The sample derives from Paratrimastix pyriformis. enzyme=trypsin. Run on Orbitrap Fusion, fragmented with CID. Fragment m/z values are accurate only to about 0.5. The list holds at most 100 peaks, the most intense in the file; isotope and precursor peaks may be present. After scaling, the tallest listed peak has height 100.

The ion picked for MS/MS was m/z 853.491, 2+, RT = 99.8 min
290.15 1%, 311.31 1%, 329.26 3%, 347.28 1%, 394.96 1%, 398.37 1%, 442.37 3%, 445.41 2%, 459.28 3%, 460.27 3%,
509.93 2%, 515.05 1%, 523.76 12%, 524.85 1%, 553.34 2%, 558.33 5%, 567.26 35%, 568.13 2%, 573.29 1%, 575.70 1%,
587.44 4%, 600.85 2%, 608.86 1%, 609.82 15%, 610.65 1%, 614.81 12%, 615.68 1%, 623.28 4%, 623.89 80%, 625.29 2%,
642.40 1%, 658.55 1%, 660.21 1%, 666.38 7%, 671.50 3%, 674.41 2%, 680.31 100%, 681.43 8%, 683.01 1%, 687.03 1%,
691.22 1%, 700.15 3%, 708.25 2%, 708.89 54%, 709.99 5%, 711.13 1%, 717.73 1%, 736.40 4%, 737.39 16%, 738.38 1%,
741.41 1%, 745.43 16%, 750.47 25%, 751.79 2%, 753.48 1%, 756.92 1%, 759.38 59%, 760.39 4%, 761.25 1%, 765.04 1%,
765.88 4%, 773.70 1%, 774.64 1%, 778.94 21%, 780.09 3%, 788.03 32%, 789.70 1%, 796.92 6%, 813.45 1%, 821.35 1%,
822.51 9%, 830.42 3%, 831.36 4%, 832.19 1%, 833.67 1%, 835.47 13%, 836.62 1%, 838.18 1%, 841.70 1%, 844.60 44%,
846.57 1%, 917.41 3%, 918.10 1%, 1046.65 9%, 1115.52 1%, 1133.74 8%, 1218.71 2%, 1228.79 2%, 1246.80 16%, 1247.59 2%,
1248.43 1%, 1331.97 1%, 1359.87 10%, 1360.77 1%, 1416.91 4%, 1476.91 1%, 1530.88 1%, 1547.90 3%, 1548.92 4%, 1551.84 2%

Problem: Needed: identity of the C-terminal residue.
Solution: Leucine or isoleucine (L/I).

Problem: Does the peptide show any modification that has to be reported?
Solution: Yes: a TMT 6/10/11-plex tag on the N-terminus and a TMT 6/10/11-plex tag on K1.

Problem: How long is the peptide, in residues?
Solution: 12 residues long.

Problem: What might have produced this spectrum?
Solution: (tmt)-K(tmt)SNEESLLGTGL - confident

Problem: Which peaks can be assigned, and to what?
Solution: [(329.26, "y4-H2O"), (442.37, "y5-H2O"), (567.26, "b6 2+"), (587.44, "b1"), (623.89, "b7 2+"), (680.31, "b8 2+"), (708.89, "b9 2+"), (750.47, "b10-H2O 2+"), (759.38, "b10 2+"), (788.03, "b11 2+"), (844.60, "parent-H2O 2+"), (1046.65, "b5"), (1133.74, "b6"), (1246.80, "b7"), (1359.87, "b8"), (1360.77, "b8 isotope"), (1416.91, "b9")]

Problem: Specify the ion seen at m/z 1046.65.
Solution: That's b5 at m/z 1046.65, in other words the first 5 residues (KSNEE), charge 1+.

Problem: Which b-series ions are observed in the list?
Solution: b1, b5, b6, b7, b8, b9, b10 and b11.